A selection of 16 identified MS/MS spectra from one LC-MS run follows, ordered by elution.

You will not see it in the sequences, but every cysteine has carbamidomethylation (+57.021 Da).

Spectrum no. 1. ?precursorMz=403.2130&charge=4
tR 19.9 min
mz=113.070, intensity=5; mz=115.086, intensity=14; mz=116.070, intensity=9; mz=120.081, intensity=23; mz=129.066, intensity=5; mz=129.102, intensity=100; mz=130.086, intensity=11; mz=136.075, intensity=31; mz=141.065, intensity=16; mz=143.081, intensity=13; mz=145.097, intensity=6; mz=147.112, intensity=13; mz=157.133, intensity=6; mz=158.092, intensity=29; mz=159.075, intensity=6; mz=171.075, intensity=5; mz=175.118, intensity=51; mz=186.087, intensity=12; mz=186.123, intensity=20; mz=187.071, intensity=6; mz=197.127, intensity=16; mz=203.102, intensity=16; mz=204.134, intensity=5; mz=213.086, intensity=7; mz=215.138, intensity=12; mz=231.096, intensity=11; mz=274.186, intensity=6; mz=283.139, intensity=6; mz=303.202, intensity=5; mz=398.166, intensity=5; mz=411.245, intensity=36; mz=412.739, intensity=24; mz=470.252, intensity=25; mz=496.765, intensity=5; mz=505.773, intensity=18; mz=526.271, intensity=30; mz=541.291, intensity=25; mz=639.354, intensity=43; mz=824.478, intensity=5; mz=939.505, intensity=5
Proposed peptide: NATEIAADGKIDHVR (99%)
Interpreted peaks:
mz,ion
175.118,y1
639.354,y5
411.245,y3
526.271,y4
158.092,a2
470.252,y8++
541.291,y10++
412.739,y7++
186.123,int GK
505.773,y9++
203.102,int TE-CO
115.086,int AA-CO
143.081,int AA
186.087,b2
231.096,int TE
213.086,int TE-H2O
274.186,y2
159.075,int AD-CO
187.071,int AD
496.765,y9-H2O++
398.166,b4-H2O
939.505,y8
824.478,y7

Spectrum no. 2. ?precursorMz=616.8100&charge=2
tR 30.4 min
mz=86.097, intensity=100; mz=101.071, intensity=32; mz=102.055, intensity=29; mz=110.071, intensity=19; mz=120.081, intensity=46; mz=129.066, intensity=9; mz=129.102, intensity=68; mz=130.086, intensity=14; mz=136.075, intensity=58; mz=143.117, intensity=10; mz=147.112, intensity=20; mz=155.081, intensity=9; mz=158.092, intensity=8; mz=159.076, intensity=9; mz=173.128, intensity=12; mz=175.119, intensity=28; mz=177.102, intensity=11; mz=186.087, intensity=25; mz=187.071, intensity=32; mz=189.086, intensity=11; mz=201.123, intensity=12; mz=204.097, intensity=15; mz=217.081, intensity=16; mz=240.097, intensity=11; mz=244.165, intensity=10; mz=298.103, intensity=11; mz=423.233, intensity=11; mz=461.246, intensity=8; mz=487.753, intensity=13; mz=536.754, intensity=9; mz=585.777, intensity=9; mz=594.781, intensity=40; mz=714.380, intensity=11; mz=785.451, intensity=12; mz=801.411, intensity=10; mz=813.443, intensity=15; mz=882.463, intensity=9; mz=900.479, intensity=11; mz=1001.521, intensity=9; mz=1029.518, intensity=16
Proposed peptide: IDDRITVSEQG (90%)
Interpreted peaks:
mz,ion
86.097,Imm-L/I
187.071,y2-NH3
101.071,Imm-Q
102.055,Imm-E
186.087,y2-H2O
1029.518,b9
204.097,y2
813.443,b7
201.123,a2
785.451,a7
714.380,b6
900.479,b8
1001.521,a9
882.463,b8-H2O

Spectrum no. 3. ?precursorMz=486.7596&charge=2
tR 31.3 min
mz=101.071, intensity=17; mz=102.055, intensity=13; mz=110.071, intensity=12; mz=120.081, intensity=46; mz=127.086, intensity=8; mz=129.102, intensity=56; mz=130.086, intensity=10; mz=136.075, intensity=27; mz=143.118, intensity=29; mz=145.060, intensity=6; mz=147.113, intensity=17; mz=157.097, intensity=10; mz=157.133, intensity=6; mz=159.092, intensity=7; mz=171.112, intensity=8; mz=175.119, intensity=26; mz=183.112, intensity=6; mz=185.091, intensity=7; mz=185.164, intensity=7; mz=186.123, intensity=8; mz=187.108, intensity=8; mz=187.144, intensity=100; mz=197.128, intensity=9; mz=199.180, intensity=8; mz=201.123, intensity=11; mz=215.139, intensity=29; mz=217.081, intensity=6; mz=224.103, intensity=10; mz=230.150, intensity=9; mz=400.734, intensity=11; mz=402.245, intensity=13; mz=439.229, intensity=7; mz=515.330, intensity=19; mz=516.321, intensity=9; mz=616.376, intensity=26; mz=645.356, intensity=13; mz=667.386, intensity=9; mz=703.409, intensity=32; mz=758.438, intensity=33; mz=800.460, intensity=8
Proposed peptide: DGPSTLNLR (99%)
Interpreted peaks:
mz,ion
703.409,y6
175.119,y1
616.376,y5
515.330,y4
402.245,y3
400.734,y7++
800.460,y7
145.060,a2

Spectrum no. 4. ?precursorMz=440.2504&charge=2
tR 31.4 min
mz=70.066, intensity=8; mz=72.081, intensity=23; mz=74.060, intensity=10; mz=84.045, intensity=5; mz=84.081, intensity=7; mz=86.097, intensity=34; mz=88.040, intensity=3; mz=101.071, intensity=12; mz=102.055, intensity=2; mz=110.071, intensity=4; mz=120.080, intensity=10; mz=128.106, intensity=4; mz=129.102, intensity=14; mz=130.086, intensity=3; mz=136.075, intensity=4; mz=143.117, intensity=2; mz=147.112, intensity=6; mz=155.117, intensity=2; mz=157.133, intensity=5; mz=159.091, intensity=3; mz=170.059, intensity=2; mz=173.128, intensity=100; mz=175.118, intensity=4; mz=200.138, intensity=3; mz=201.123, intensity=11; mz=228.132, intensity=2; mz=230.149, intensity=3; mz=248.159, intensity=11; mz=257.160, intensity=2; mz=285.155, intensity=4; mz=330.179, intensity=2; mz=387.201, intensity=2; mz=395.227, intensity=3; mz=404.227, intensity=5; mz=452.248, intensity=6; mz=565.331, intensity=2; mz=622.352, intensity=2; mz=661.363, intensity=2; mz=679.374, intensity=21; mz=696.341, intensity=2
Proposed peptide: TVGGLGFTK (99%)
Interpreted peaks:
mz,ion
173.128,a2
86.097,Imm-L/I
72.081,Imm-V
679.374,y7
129.102,y1-H2O
201.123,b2
248.159,y2
120.080,Imm-F
74.060,a1
84.081,Imm-K-NH3
147.112,y1
452.248,y4
285.155,int GGLG
130.086,y1-NH3
230.149,a3
395.227,y3
661.363,y7-H2O
228.132,int GGL
565.331,y5
622.352,y6

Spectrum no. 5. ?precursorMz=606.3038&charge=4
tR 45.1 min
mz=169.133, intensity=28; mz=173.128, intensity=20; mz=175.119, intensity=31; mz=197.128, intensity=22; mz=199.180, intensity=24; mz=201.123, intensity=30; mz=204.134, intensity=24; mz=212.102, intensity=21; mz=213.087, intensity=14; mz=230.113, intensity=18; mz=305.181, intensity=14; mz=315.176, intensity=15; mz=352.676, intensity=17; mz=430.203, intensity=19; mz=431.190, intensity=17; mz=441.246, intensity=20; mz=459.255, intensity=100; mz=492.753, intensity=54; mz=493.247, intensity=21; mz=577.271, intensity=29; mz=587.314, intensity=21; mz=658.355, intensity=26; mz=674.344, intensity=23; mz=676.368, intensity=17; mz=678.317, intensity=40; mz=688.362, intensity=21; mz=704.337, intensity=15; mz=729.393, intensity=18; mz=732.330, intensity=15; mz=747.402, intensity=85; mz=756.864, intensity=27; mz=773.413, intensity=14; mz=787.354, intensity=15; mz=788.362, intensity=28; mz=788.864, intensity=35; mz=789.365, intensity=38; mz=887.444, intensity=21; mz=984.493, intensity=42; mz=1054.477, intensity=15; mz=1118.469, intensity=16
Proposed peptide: KLGFETAVPSLHM[Oxidation]CFTGAPGTGK (90%)
Interpreted peaks:
mz,ion
459.255,y5
747.402,b7
789.365,y15++ isotope
788.864,y15++
756.864,y15-CH4SO++
658.355,b6-H2O
204.134,y2
587.314,y7
688.362,y8
212.102,int TGA-H2O
441.246,y5-H2O
729.393,b7-H2O
230.113,int TGA
676.368,b6
305.181,y3

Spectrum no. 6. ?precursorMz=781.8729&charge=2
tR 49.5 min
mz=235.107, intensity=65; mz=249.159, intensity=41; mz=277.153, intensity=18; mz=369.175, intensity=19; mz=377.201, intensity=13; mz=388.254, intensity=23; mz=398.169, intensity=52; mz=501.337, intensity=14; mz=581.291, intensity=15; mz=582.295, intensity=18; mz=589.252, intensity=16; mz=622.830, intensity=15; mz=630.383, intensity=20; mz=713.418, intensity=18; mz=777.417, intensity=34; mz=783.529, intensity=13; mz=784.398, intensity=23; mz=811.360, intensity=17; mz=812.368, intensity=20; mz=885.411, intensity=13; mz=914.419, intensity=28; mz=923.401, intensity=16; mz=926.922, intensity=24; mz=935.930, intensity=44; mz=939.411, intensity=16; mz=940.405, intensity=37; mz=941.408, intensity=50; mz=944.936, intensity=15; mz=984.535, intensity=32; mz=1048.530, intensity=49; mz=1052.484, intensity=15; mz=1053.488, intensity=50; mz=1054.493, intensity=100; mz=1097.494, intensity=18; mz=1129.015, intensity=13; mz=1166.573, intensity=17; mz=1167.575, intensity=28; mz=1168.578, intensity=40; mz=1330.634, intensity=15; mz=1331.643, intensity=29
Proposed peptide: YAYIIENDGFTEK (99%)
Interpreted peaks:
mz,ion
235.107,b2
398.169,b3
1052.484,y9
581.291,y5
377.201,y3

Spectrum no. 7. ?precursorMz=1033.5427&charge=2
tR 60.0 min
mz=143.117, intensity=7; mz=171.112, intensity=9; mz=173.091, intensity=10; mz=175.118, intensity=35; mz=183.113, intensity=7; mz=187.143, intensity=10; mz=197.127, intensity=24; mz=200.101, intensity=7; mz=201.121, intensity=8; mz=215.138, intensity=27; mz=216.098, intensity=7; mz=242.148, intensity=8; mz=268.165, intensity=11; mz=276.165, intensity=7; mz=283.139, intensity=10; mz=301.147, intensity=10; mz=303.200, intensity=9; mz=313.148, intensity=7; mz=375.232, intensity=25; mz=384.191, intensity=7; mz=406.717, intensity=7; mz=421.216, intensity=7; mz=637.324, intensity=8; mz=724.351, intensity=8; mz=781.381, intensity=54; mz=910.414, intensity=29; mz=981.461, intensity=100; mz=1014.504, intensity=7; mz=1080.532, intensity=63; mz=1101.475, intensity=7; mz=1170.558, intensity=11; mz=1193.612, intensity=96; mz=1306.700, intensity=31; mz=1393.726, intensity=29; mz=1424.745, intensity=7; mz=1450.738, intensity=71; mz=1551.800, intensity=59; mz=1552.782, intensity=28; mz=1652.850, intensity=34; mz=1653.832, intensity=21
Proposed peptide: LTAQTTGSILVAEGSFDVTR (99%)
Interpreted peaks:
mz,ion
981.461,y9
1193.612,y11
1450.738,y14
1080.532,y10
1551.800,y15
781.381,y7
175.118,y1
1652.850,y16
1306.700,y12
1393.726,y13
910.414,y8
215.138,b2
375.232,y3
197.127,b2-H2O
268.165,b3-H2O
173.091,int TA
187.143,a2
283.139,int TAQ-H2O
301.147,int TAQ
171.112,int VA
637.324,y5
724.351,y6
201.121,int SI
276.165,y2
183.113,int SI-H2O
143.117,int VA-CO
200.101,int AQ

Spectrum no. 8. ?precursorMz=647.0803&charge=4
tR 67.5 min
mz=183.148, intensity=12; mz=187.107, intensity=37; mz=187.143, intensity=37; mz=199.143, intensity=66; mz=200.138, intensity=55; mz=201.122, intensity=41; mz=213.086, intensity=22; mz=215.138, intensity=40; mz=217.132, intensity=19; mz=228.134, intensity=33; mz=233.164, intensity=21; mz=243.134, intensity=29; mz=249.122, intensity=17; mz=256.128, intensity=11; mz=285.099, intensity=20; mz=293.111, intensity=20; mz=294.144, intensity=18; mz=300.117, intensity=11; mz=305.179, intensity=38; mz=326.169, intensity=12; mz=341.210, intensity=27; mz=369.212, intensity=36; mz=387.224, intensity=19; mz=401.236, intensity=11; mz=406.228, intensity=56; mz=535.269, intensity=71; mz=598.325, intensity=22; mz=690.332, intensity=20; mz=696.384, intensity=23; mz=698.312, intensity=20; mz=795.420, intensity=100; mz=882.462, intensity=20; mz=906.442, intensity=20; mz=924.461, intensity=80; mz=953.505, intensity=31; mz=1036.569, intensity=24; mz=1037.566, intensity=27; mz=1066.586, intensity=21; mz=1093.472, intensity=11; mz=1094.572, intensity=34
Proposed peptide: VVSTEQGKEFADSLGIEFLETSAK (90%)
Interpreted peaks:
mz,ion
795.420,y7
924.461,y8
535.269,y5
199.143,b2
406.228,y4
200.138,y2-H2O
201.122,y2-NH3
215.138,int IE-CO
305.179,y3
187.107,int VS
369.212,b4-H2O
1094.572,y10
243.134,int IE
387.224,b4

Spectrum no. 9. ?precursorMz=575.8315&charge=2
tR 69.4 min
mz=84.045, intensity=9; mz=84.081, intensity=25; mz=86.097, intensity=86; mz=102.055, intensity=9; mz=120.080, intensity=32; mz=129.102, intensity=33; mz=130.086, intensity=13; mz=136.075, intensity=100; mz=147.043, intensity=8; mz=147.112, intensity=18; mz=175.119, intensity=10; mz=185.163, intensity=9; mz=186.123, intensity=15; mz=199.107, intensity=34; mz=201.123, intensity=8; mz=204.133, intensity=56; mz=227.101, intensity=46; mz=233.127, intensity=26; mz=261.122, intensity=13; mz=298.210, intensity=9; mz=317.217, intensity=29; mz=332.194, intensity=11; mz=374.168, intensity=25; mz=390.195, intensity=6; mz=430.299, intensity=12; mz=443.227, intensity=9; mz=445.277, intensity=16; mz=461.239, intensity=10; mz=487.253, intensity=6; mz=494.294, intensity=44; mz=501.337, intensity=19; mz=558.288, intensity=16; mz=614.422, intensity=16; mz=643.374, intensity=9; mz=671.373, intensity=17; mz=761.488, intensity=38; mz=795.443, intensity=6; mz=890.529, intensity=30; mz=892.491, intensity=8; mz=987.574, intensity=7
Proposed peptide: YPEFLALIGK (99%)
Interpreted peaks:
mz,ion
136.075,Imm-Y
86.097,Imm-L/I
204.133,y2
227.101,int PE
494.294,y9++
761.488,y7
199.107,int PE-CO
129.102,y1-H2O
120.080,Imm-F
890.529,y8
317.217,y3
233.127,a2
84.081,Imm-K-NH3
374.168,int PEF
501.337,y5
147.112,y1
671.373,int PEFLAL
558.288,int PEFLA
614.422,y6
445.277,int FLAL
186.123,y2-H2O
261.122,b2
130.086,y1-NH3
430.299,y4
332.194,int FLA
461.239,int EFLA
102.055,Imm-E
298.210,int LAL
84.045,Imm-E-H2O
987.574,y9
487.253,int PEFL

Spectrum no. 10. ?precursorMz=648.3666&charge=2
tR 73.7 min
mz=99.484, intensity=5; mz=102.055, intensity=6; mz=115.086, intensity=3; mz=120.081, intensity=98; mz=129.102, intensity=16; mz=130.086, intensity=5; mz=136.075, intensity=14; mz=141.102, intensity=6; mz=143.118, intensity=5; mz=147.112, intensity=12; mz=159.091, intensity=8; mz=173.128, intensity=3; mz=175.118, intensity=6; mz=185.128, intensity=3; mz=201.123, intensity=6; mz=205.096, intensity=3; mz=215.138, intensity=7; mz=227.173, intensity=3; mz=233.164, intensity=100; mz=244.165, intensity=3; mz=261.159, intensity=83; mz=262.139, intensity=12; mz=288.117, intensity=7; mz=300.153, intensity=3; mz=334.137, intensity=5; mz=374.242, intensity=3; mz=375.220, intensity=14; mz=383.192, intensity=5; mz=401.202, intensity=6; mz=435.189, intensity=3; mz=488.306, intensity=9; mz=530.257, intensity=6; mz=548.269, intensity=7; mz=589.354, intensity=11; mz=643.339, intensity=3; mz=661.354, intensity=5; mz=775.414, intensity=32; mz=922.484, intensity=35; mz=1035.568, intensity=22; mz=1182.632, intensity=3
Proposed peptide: LFIFGETLLDK (99%)
Interpreted peaks:
mz,ion
233.164,a2
120.081,Imm-F
261.159,b2
922.484,y8
775.414,y7
1035.568,y9
129.102,y1-H2O
375.220,y3
262.139,y2
147.112,y1
589.354,y5
488.306,y4
288.117,int GET
215.138,int TL
102.055,Imm-E
401.202,int GETL
334.137,int FGE
130.086,y1-NH3
205.096,int FG
227.173,int LL
1182.632,y10
374.242,b3
435.189,int FGET

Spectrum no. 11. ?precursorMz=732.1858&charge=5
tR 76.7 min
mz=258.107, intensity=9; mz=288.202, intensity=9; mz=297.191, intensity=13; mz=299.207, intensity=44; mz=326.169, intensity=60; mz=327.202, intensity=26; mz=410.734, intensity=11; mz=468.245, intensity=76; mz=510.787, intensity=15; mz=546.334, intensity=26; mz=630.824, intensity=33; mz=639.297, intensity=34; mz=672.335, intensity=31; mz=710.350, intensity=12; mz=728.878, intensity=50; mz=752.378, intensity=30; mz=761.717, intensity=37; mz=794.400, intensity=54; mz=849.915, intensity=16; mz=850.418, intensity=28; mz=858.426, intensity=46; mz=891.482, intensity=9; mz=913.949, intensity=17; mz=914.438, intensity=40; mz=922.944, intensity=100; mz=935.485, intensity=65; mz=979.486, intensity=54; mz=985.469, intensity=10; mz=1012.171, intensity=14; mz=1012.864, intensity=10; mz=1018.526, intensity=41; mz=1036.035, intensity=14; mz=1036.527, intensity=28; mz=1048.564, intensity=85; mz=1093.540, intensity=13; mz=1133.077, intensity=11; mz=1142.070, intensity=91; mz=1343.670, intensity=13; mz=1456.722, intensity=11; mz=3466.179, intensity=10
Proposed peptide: AAALPAKPPTLDDIPDLIEQMLTSHGEQSAAATKR (90%)
Interpreted peaks:
mz,ion
922.944,y17++
1142.070,y21++
326.169,int DIP
979.486,y18++
794.400,y15++
728.878,y14++
858.426,y16++
299.207,a4
1018.526,y10
914.438,y17-NH3++
761.717,y21+++
639.297,int PPTLDD
672.335,y13++
1036.527,y19++ isotope
850.418,y16-NH3++ isotope
327.202,b4
546.334,y5
913.949,y17-H2O++
849.915,y16-NH3++
1036.035,y19++
1012.171,y28+++
1093.540,y20++
1343.670,y13
297.191,int PAK
1133.077,y21-H2O++
258.107,int EQ

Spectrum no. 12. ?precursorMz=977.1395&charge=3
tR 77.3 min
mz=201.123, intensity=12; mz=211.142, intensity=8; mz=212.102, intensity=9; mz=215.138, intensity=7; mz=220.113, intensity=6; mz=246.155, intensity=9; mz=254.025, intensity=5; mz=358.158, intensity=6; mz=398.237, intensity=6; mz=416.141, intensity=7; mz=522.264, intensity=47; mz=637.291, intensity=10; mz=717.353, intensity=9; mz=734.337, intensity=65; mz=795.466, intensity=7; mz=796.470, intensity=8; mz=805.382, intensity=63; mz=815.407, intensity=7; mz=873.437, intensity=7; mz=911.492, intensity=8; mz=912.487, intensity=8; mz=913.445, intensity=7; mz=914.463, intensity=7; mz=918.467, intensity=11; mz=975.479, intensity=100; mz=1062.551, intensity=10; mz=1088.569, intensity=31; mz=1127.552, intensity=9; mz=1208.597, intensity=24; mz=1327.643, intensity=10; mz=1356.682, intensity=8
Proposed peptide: LDPDRLYATYFQGDDALGLAPDFEAR (90%)
Interpreted peaks:
mz,ion
975.479,y9
734.337,y6
805.382,y7
522.264,y4
1088.569,y10
1208.597,b10
201.123,a2
918.467,y8
637.291,y5
246.155,y2
416.141,int QGDD
873.437,b7

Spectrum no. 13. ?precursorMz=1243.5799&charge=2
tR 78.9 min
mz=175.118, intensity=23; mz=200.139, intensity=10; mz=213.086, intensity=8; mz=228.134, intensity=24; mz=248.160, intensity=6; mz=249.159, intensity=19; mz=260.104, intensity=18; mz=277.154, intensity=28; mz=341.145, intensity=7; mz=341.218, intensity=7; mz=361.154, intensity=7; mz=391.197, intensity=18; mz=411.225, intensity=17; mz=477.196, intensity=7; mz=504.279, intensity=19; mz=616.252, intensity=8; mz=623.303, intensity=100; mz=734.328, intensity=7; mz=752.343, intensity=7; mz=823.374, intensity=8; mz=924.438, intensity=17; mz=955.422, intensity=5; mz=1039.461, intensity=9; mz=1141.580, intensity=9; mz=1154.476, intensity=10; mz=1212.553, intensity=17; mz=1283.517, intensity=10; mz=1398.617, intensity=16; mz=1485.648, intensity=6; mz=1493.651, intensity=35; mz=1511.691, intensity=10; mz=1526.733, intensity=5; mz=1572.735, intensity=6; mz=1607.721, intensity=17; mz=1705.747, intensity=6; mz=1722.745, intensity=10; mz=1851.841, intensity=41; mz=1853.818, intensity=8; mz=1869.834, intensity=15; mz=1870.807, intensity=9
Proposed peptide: IYLNLFDNPLEDDTAEPDYTK (98%)
Interpreted peaks:
mz,ion
623.303,y5
1493.651,y13
277.154,b2
228.134,int LN
504.279,b4
249.159,a2
391.197,int YLN
1607.721,y14
411.225,y3
924.438,y8
1869.834,y16
200.139,int LN-CO
1283.517,y11
1154.476,y10
1722.745,y15
1039.461,y9
213.086,int PD
823.374,y7
734.328,y6-H2O
341.218,int LNL
477.196,int PDYT
752.343,y6
248.160,y2

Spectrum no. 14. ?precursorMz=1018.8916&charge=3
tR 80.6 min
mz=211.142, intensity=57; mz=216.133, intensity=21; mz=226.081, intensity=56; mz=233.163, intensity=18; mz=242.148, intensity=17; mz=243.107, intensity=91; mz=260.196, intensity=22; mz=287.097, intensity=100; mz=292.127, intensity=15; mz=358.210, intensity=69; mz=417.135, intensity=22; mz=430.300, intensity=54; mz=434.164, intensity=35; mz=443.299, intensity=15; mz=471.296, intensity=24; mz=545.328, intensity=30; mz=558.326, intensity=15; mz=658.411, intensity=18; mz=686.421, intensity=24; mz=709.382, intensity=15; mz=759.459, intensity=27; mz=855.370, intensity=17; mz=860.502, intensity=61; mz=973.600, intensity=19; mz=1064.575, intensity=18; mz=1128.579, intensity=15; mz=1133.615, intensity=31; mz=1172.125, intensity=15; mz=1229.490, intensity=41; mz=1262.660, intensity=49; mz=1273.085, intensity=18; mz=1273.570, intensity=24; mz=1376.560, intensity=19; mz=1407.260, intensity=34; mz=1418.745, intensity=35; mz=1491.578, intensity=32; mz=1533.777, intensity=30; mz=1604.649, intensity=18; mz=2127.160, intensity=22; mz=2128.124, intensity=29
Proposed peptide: NGAPLFISKPGILNVDGVECITTLDGILK (90%)
Interpreted peaks:
mz,ion
243.107,b3
358.210,int PLF
860.502,y8
211.142,int PL
226.081,b3-NH3
430.300,y4
1262.660,y11
1418.745,y13
1133.615,y10
1533.777,y14
545.328,y5
759.459,y7
471.296,int PLFI
686.421,int PLFISK
260.196,y2
216.133,int SK
658.411,y6
1064.575,b11-H2O
558.326,int PLFIS

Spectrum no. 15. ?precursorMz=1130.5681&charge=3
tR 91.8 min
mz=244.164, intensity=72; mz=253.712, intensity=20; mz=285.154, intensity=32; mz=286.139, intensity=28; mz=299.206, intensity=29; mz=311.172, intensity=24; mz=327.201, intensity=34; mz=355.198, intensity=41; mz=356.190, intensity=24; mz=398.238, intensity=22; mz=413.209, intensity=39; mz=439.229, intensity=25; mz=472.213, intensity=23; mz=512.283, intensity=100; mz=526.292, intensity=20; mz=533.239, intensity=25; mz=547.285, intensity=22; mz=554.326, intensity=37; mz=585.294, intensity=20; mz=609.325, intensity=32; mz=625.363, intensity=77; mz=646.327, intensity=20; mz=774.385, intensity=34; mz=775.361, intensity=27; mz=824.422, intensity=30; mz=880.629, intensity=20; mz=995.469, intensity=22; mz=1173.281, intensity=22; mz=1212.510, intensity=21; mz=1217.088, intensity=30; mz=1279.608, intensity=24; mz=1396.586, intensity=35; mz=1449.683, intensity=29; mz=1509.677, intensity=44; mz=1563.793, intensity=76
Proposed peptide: AAAIAAGVPNVQGLNTIGYVLNACFEELCEPK (90%)
Interpreted peaks:
mz,ion
625.363,b8
244.164,y2
1509.677,y12
355.198,y3-H2O
1396.586,y11
327.201,b4
285.154,int VQG
299.206,a4
775.361,y6
533.239,y4
439.229,int PNVQ
311.172,int VPN
398.238,b5
526.292,b7
646.327,y5

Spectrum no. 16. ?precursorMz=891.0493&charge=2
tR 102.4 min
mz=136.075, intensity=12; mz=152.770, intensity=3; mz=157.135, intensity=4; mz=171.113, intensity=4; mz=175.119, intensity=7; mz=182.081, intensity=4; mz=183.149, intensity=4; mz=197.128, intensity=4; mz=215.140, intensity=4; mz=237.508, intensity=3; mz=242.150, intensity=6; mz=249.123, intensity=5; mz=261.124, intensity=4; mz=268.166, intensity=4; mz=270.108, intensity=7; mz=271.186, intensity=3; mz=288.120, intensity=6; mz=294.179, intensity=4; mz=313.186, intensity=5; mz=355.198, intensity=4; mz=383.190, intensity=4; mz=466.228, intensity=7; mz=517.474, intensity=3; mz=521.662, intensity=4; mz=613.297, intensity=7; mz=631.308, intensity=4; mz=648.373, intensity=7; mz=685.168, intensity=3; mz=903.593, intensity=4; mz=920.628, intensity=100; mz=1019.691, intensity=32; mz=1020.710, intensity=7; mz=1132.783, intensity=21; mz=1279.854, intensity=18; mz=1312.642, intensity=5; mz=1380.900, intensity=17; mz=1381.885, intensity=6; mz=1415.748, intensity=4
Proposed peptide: EGTITFLVPPVLLLLR (90%)
Interpreted peaks:
mz,ion
920.628,y8
1019.691,y9
1132.783,y10
1279.854,y11
1380.900,y12
270.108,b3-H2O
175.119,y1
288.120,b3
249.123,int TF
903.593,y8-NH3
631.308,b6-H2O
294.179,int VPP
383.190,b4-H2O
215.140,int TI
197.128,int VP

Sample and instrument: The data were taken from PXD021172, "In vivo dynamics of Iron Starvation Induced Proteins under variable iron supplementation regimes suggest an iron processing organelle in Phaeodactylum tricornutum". Species of origin: Phaeodactylum tricornutum. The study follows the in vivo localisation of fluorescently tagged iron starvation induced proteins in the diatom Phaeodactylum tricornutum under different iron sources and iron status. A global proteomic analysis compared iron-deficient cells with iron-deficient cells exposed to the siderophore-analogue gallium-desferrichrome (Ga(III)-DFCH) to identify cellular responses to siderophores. Sample conditions: material: cells. The proteins underwent trypsin digestion. The instrument in this experiment was Q Exactive Plus.